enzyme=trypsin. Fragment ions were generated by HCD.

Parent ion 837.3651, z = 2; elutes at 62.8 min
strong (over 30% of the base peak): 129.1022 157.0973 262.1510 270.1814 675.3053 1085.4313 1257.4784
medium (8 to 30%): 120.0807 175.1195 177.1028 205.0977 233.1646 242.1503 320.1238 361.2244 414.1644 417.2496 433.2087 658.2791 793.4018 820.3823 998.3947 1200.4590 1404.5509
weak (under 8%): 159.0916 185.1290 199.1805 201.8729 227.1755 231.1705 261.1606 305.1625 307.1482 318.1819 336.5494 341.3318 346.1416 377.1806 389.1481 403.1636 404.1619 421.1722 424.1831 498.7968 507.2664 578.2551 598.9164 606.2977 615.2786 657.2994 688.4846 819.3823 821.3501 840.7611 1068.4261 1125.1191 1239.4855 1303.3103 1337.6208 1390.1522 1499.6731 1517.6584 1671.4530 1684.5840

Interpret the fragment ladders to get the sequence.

In neutral form, the 2+ precursor at m/z 837.3651 has a mass of 1672.716 Da.

y series, reading in from the C-terminus, initial value water plus a proton (19.018):
y1 175.1195: +156.1017 = R
y2 262.1510: +87.0315 = S
y3 377.1806: +115.0296 = D
y5 578.2551: +201.0745 = tentatively N + S, order unknown
y6 675.3053: +97.0502 = P
y8 998.3947: +323.0894 = tentatively C(+57.02) + Y, order unknown
y9 1085.4313: +87.0366 = S
y10 1200.4590: +115.0277 = D
y11 1257.4784: +57.0194 = G
y12 1404.5509: +147.0725 = F
MH+ exceeds the last y ion by 269.17, corresponding to tentatively L/I + R, order unknown

The b series is read from the N-terminus and starts from a proton (1.007):
b 157.0973: +156.0900 = tentatively R, or G + V, order unknown
b 270.1814: +113.0841 = L/I
b 417.2496: +147.0682 = F

That gives [gap 156.0900]LFGDS[gap 323.0894]P[gap 201.0745]DSR; these steps do not settle the rest. Leu and Ile weigh the same, so both are written L.

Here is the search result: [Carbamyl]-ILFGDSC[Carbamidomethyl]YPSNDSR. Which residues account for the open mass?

- [Carbamyl]-I: calculated 156.090, observed 156.0900
- C[Carbamidomethyl]Y: calculated 323.094, observed 323.0894
- SN: calculated 201.075, observed 201.0745
The peptide's calculated mass is 1672.715 Da.

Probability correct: 99%
Interpreted peaks:
675.3053: y6
262.1510: y2
270.1814: b2
157.0973: b1
1257.4784: y11
1085.4313: y9
129.1022: a1
1404.5509: y12
120.0807: immonium F
998.3947: y8
433.2087: int. LFGD
1200.4590: y10
233.1646: int. LF-CO
175.1195: y1
658.2791: y6-NH3
320.1238: int. FGD
417.2496: b3
177.1028: int. FG-CO
205.0977: int. FG
414.1644: int. PSND
261.1606: int. LF
578.2551: y5
377.1806: y3
318.1819: int. LFG
821.3501: y7-NH3
657.2994: y6-H2O